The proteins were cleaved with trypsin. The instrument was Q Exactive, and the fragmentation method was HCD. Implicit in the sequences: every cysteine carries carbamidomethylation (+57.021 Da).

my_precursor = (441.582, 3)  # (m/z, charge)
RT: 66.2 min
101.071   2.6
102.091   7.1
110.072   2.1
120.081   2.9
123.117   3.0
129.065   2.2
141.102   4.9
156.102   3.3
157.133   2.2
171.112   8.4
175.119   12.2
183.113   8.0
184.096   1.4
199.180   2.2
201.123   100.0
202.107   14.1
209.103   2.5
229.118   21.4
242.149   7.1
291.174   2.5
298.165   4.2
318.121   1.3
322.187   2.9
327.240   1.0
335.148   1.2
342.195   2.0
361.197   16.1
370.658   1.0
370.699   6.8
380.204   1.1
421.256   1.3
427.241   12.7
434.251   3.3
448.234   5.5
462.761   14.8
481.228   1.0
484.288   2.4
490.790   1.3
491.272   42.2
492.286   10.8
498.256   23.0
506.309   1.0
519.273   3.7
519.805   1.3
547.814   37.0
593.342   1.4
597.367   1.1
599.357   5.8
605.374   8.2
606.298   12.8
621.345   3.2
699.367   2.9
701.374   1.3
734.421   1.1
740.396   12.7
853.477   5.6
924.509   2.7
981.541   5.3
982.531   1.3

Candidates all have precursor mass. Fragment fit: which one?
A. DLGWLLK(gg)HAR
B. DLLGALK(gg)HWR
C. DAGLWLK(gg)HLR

(B)
Ion types: b and y; matched: 3 for A, 13 for B and 1 for C.

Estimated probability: 99%
Peaks accounted for: 101.071 -> internal-GA-CO; 110.072 -> Imm-H; 129.065 -> internal-GA; 171.112 -> internal-LG; 175.119 -> y1; 201.123 -> a2; 229.118 -> b2; 242.149 -> internal-LGA; 361.197 -> y2; 370.699 -> y4^2+; 380.204 -> internal-K(gg)H; 427.241 -> y5^2+; 462.761 -> y6^2+; 481.228 -> y3-NH3; 484.288 -> internal-GALK(gg); 491.272 -> y7^2+; 498.256 -> y3; 547.814 -> y8^2+; 740.396 -> y4; 853.477 -> y5; 924.509 -> y6; 981.541 -> y7